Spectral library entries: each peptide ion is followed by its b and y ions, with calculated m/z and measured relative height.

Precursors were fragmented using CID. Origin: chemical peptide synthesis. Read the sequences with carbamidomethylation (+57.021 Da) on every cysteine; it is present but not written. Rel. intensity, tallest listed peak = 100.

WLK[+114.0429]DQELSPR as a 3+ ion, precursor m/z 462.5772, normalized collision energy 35
175.119=5 "y1";
180.106=2 "y3++";
236.648=8 "y4++";
271.658=2 "b3++";
272.172=29 "y2";
300.171=15 "b2";
301.169=5 "y5++";
329.171=5 "b4++";
359.204=100 "y3";
365.198=8 "y6++";
393.201=18 "b5++";
422.712=4 "y7++";
472.288=80 "y4";
514.264=33 "b7++";
542.309=5 "b3";
543.781=22 "y8++";
557.780=7 "b8++";
600.323=8 "y9++";
601.330=28 "y5";
657.336=9 "b4";
729.389=2 "y6";
785.394=6 "b5";
914.437=7 "b6"

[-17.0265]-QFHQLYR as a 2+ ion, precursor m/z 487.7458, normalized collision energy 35
175.119=11 "y1";
319.158=13 "b5++";
338.182=45 "y2";
358.696=49 "y5++";
396.167=60 "b3";
432.230=2 "y6++";
451.266=66 "y3";
524.225=50 "b4";
579.325=100 "y4";
637.309=30 "b5";
716.384=4 "y5";
800.373=11 "b6"

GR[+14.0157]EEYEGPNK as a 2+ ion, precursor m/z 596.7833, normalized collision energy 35
228.146=1 "b2";
261.156=2 "y2";
357.188=2 "b3";
358.208=8 "y3";
415.230=58 "y4";
466.709=2 "b8++";
486.231=17 "b4";
523.731=2 "b9++";
544.273=5 "y5";
568.273=2 "y9++";
649.294=13 "b5";
707.336=11 "y6";
778.337=100 "b6";
835.358=44 "b7";
836.378=13 "y7";
932.411=2 "b8";
965.421=8 "y8";
1046.454=24 "b9"

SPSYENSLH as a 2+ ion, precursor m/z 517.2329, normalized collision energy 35
156.077=21 "y1";
185.092=35 "b2";
269.161=9 "y2";
272.124=12 "b3";
356.193=12 "y3";
381.674=5 "y6++";
425.190=44 "y7++";
435.187=19 "b4";
470.236=42 "y4";
473.717=100 "y8++";
564.230=12 "b5";
599.278=88 "y5";
678.273=5 "b6";
762.342=47 "y6";
849.374=79 "y7";
878.389=16 "b8"

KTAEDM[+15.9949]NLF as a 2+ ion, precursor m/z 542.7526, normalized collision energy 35
166.086=20 "y1";
230.150=1 "b2";
279.170=5 "y2";
301.187=2 "b3";
393.213=2 "y3";
403.671=9 "b7++";
430.230=10 "b4";
460.213=100 "b8++";
655.276=4 "y5";
692.292=5 "b6";
784.318=1 "y6";
806.335=21 "b7";
855.355=2 "y7";
919.419=90 "b8"

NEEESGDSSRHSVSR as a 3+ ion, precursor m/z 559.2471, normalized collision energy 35
181.113=2 "y3++";
244.093=12 "b2";
373.135=7 "b3";
414.725=2 "y7++";
448.251=3 "y4";
458.241=15 "y8++";
502.178=4 "b4";
515.755=23 "y9++";
544.266=18 "y10++";
546.215=2 "b10++";
585.310=2 "y5";
587.782=25 "y11++";
614.745=2 "b11++";
652.303=39 "y12++";
707.795=22 "b13++";
716.824=100 "y13++";
761.258=2 "b7";
781.346=6 "y14++"

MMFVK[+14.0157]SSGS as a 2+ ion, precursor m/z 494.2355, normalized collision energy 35
263.088=26 "b2";
337.135=2 "y4";
363.195=3 "y7++";
410.157=12 "b3";
428.715=2 "y8++";
441.714=1 "b8++";
479.246=12 "y5";
509.225=4 "b4";
578.314=18 "y6";
651.336=1 "b5";
725.383=100 "y7";
825.400=2 "b7";
856.423=11 "y8";
882.421=2 "b8"

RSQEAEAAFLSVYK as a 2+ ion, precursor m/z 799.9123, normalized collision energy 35
310.176=38 "y2";
372.199=3 "b3";
386.683=6 "b7++";
409.245=11 "y3";
414.237=2 "y7++";
422.201=16 "b8++";
495.736=15 "b9++";
496.277=35 "y4";
501.242=16 "b4";
549.795=1 "y10++";
552.278=13 "b10++";
572.279=7 "b5";
595.794=10 "b11++";
609.361=15 "y5";
645.328=1 "b12++";
701.321=28 "b6";
721.862=3 "y13++";
726.859=4 "b13++";
756.429=17 "y6";
772.358=27 "b7";
827.466=8 "y7";
843.396=91 "b8";
898.503=15 "y8";
990.464=63 "b9";
1027.546=3 "y9";
1098.583=14 "y10";
1103.548=49 "b10";
1190.580=33 "b11";
1227.626=2 "y11";
1289.648=100 "b12";
1442.716=4 "y13";
1452.712=31 "b13"

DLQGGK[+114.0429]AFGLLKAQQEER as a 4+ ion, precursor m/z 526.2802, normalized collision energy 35
229.118=9 "b2";
304.162=1 "y2";
357.177=7 "b3";
372.212=3 "y9+++";
391.219=3 "y10+++";
392.701=5 "b7++";
414.198=3 "b4";
433.204=1 "y3";
440.242=25 "y11+++";
444.730=5 "y7++";
463.921=3 "y12+++";
466.235=11 "b8++";
471.220=2 "b5";
494.746=4 "b9++";
501.272=23 "y8++";
514.619=2 "b14+++";
544.634=3 "y13+++";
551.288=4 "b10++";
557.814=9 "y9++";
561.263=1 "y4";
563.641=9 "y14+++";
582.648=100 "y15+++";
586.325=47 "y10++";
600.320=1 "b16+++";
607.830=2 "b11++";
625.334=66 "y16+++";
659.859=17 "y11++";
689.321=2 "y5";
695.378=9 "y12++";
713.358=3 "b6";
784.395=5 "b7"

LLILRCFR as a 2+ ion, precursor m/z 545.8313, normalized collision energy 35
175.119=38 "y1";
227.175=100 "b2";
305.226=3 "b5++";
319.663=10 "y4++";
322.187=23 "y2";
340.259=33 "b3";
376.205=15 "y5++";
385.241=5 "b6++";
432.747=56 "y6++";
453.344=10 "b4";
458.775=10 "b7++";
482.218=90 "y3";
489.289=41 "y7++";
609.445=33 "b5";
638.319=15 "y4";
751.403=13 "y5";
769.475=18 "b6";
864.487=15 "y6";
916.544=72 "b7"

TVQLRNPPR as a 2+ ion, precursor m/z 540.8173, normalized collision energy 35
175.119=23 "y1";
201.123=15 "b2";
242.137=3 "y4++";
272.172=9 "y2";
320.188=4 "y5++";
329.182=22 "b3";
356.709=1 "b6++";
369.224=100 "y3";
376.730=11 "y6++";
405.235=4 "b7++";
440.759=27 "y7++";
442.266=8 "b4";
453.761=3 "b8++";
483.267=66 "y4";
490.293=10 "y8++";
598.367=41 "b5";
639.369=4 "y5";
712.410=90 "b6";
752.453=5 "y6";
809.463=7 "b7";
880.511=7 "y7";
906.516=14 "b8"

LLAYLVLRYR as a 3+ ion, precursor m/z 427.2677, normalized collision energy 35
175.119=2 "y1";
227.175=13 "b2";
298.213=1 "b3";
410.264=1 "y6++";
491.795=6 "y7++";
527.314=100 "y8++";
583.856=11 "y9++"